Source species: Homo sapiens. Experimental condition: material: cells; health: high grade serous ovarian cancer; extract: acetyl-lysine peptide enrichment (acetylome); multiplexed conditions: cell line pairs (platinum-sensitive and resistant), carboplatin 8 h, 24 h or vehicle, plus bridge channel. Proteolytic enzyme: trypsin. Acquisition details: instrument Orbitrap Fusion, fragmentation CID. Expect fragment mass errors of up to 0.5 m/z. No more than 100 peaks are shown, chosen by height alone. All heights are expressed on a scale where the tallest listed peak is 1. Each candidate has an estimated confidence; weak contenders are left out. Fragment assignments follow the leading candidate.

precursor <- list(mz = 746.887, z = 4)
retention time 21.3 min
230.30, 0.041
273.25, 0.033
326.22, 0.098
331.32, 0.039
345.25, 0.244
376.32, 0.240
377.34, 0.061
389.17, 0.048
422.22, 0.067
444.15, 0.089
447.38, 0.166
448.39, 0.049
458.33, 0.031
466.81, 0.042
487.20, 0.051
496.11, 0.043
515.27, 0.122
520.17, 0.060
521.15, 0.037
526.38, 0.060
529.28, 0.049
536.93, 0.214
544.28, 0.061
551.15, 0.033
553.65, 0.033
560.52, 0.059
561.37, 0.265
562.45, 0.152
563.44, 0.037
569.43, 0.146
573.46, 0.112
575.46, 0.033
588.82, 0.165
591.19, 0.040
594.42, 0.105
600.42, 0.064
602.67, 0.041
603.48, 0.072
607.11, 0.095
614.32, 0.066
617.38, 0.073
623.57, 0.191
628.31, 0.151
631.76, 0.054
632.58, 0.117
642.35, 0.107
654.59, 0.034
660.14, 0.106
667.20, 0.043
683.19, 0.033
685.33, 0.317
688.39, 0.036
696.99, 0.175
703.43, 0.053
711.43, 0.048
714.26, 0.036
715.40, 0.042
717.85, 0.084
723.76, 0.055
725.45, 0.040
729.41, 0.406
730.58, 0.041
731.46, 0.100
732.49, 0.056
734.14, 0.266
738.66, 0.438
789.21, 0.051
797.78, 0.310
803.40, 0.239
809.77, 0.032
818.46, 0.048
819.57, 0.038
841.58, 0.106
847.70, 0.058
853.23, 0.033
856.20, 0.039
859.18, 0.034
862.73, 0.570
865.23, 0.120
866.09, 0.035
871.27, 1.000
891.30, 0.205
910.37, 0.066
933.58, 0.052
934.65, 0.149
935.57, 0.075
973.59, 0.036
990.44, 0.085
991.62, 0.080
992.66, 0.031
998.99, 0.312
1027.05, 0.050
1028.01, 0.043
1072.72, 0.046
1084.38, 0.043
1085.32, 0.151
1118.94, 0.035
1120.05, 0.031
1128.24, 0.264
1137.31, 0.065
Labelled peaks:
376.32	y1
447.38	y2
561.37	y3
731.46	y4
818.46	y5
933.58	y6
990.44	y7
685.33	y18+++
797.78	y13++ or b11++
377.34	y1 iso1
448.39	y2 iso1
732.49	y4 iso1
Leading candidate: (tmt)-K(tmt)EESTAASETTEGSQGDSK(ac)NAK(tmt) (0.99)
Mods: a TMT 6/10/11-plex tag on the N-terminus, a TMT 6/10/11-plex tag on K1, acetylation on K19 and a TMT 6/10/11-plex tag on K22 | Theoretical neutral mass: 2983.5191 Da | Intensity explained: 16% | Bonds covered: 8 of 21 | Protein: CREB-binding protein (CREBBP, Q92793) | Species: Homo sapiens | Measured neutral mass: 2983.519 Da | Residues whose order the peaks leave open: K1-S4, T5-Q15